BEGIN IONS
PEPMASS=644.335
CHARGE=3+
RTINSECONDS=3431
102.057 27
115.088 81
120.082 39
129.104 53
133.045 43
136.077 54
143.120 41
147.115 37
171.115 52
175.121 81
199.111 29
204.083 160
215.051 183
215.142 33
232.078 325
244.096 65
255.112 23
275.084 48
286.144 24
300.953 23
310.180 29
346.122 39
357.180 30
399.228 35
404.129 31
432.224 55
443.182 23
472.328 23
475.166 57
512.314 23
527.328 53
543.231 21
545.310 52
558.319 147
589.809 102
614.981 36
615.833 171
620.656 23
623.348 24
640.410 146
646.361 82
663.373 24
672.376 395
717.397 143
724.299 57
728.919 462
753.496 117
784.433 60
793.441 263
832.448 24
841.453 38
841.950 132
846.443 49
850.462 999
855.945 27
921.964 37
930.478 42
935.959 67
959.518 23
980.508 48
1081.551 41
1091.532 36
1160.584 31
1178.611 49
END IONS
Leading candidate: AC[+57.0215]NELLDRLEATIQER - 0.99
Chemical formula: C79H135N25O29S | Calculated monoisotopic mass: 1929.9578 Da | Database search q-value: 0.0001 | Measured neutral mass: 1929.983 Da
Peak annotations: y1 = 175.121, y3 = 432.224, y4 = 545.310, y5 = 646.361, y6 = 717.397, y7 = 846.443, y9 2+ = 558.319, y10 2+ = 615.833, y11 2+ = 672.376, y12 2+ = 728.919, y13 2+ = 793.441, y14 2+ = 850.462, y15 2+ = 930.478, y15 3+ = 620.656, b2 = 232.078, b3 = 346.122, b4 = 475.166, y11-H2O 2+ = 663.373, y13-H2O 2+ = 784.433, y14-H2O 2+ = 841.453, y14-NH3 2+ = 841.950, y15-NH3 2+ = 921.964, a2 = 204.083, int TI = 215.142, int NE = 244.096, int C[+57.0215]N = 275.084, int NEL = 357.180, int C[+57.0215]NE = 404.129, imm E = 102.057, imm C(cam) = 133.045

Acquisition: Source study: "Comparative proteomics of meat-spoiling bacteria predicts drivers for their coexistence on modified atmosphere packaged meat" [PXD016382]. Sample conditions: material: bacterial cells; medium: meat simulation medium; time: exponential growth phase. Proteolysis was carried out with trypsin. Run on Q Exactive HF-X, fragmented with HCD.